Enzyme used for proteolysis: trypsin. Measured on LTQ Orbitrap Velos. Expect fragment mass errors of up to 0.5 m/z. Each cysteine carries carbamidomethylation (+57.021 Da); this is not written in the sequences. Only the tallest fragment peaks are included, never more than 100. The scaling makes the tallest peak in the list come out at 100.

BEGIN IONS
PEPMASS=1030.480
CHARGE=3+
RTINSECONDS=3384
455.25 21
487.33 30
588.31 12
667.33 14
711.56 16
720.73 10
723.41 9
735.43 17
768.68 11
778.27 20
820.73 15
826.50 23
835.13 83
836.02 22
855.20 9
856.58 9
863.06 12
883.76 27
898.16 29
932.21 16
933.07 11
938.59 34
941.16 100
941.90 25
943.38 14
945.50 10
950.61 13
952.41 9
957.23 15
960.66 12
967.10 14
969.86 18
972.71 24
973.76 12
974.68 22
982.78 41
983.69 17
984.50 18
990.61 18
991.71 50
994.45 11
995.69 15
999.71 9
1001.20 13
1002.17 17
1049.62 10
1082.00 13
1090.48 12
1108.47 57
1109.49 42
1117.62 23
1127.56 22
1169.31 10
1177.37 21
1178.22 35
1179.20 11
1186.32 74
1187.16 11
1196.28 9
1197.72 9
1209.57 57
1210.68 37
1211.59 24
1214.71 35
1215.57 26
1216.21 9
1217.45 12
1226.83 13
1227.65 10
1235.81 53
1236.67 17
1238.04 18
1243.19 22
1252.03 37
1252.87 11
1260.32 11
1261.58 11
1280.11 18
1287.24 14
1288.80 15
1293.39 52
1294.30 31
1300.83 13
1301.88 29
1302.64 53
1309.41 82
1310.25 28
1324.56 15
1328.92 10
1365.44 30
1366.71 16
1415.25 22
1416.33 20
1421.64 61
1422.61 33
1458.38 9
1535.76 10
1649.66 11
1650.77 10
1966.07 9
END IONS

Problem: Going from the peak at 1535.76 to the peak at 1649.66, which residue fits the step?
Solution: The step is 113.90; asparagine (N) has residue mass 114.04 and matches it.

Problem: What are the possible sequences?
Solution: SSGGALFVHRDSPENNPDTPFEFTPENK 0.99

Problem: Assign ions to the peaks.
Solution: 455.25 = b6-H2O, 487.33 = y4, 588.31 = y5, 720.73 = b14(2+), 735.43 = y6, 778.27 = b15(2+), 835.13 = b16(2+), 856.58 = b9, 883.76 = b17(2+), 938.59 = y16(2+), 941.16 = b18(2+), 991.71 = b19(2+), 994.45 = y8-NH3 or b10-H2O, 1090.48 = y9-H2O, 1108.47 = y9, 1109.49 = y9 isotope, 1117.62 = y19(2+), 1127.56 = b11, 1178.22 = b22(2+), 1186.32 = y20(2+), 1209.57 = y10, 1210.68 = y10 isotope, 1214.71 = b12, 1215.57 = b12 isotope, 1235.81 = y21(2+), 1252.03 = b23(2+), 1309.41 = y22(2+), 1324.56 = y11, 1415.25 = b26(2+), 1421.64 = y12, 1422.61 = y12 isotope, 1458.38 = y26(2+), 1535.76 = y13, 1649.66 = y14, 1650.77 = y14 isotope